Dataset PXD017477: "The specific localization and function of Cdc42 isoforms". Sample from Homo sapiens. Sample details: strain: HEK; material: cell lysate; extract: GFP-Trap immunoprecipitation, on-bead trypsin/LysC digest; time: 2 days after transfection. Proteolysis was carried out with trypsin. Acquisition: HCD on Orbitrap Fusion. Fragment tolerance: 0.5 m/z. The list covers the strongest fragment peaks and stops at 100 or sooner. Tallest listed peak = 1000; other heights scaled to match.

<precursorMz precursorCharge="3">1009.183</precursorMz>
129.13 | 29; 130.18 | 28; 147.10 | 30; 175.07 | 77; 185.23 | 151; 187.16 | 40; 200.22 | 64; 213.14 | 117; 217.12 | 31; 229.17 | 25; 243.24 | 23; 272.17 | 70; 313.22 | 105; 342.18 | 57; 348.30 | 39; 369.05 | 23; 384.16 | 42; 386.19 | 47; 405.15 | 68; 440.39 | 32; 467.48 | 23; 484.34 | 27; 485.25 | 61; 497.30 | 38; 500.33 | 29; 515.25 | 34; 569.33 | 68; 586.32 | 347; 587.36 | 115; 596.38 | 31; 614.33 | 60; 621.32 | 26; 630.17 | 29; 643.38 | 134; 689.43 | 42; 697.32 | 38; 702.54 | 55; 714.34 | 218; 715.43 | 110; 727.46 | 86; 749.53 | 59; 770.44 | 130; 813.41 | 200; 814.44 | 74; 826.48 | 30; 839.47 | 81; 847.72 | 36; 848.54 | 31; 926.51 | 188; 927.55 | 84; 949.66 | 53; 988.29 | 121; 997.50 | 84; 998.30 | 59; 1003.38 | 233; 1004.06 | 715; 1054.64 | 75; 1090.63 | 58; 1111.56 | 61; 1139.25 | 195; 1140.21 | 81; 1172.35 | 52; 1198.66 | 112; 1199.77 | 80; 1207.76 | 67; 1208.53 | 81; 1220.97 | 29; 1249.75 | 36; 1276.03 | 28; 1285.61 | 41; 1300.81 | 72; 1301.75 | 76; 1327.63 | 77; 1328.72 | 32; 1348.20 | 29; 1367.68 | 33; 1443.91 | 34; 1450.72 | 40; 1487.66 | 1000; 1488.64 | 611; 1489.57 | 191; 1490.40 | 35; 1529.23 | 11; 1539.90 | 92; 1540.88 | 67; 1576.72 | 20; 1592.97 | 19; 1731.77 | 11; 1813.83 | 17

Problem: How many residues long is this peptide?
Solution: Number of residues: 28.

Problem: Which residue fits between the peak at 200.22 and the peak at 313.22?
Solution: The residue mass of leucine or isoleucine (L/I) is 113.08, which matches the gap of 113.00.

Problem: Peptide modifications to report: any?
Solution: No, nothing to report.

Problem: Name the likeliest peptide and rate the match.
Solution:
  QAILGEHPSSFRHDGYGSHGPLLPLPSR (98%)

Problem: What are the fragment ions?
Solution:
y1: 175.07
b2: 200.22
b3: 313.22
b9++: 467.48
y5: 569.33
y20+++: 727.46
b7: 749.53
y9: 949.66
y20++: 1090.63
y21++: 1139.25
y22-H2O++: 1198.66
y22++: 1207.76
y24++: 1300.81
y14: 1450.72

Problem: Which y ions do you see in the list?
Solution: y1, y5, y9, y14, y20, y21, y22 and y24.

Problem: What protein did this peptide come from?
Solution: Heterogeneous nuclear ribonucleoprotein L-like (HNRNPLL, Q8WVV9), residues 276 to 303.

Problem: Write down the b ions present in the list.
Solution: b2, b3, b7 and b9.